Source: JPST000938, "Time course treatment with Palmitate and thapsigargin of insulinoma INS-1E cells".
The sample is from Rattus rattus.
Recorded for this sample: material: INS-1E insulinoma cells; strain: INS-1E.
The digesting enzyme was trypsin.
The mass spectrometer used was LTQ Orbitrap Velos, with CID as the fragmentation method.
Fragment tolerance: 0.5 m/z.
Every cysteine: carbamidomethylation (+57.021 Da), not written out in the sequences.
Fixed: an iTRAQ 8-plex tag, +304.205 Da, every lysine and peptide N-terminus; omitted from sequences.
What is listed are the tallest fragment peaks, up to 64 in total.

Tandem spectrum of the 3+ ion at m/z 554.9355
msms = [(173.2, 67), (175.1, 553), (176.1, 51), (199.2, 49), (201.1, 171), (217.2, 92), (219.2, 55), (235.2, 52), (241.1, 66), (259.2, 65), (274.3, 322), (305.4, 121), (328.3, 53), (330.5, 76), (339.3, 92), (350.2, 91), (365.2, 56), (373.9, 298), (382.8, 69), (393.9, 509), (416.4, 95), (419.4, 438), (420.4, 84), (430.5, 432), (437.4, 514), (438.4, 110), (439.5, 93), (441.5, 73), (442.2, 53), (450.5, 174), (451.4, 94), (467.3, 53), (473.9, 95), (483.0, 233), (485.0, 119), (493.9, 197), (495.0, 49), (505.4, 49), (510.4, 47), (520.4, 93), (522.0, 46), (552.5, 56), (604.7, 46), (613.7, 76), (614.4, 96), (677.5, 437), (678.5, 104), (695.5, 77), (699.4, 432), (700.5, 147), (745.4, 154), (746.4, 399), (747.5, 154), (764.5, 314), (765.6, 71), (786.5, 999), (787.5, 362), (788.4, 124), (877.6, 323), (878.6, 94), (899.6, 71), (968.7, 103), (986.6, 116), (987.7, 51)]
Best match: NEESLSM(+15.99)DYVR, probability 0.99
Elemental formula: C62[13C]7H111N18[15N]O26S
Mass error: -1.6 ppm
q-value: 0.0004
Neutral mass: 1661.785 Da
Residues the ladder does not order: none
Ion assignments: y1 (175.1) | y3++ (219.2) | y2 (274.3) | b3++ (339.3) | y5++ (350.2) | y6++ (393.9) | b1 (419.4) | b5-H2O++ (430.5) | y3 (437.4) | y3 isotope (438.4) | y7-H2O++ (441.5) | y7++ (450.5) | b6-H2O++ (473.9) | b6++ (483.0) | y8-H2O++ (485.0) | y8++ (493.9) | a2 (520.4) | y4 (552.5) | b3 (677.5) | b3 isotope (678.5) | b9++ (695.5) | y5 (699.4) | y5 isotope (700.5) | b4-H2O (746.4) | b4-H2O isotope (747.5) | b4 (764.5) | b4 isotope (765.6) | y6 (786.5) | y6 isotope (787.5) | b5 (877.6) | b5 isotope (878.6) | y7 (899.6) | y8 (986.6) | y8 isotope (987.7)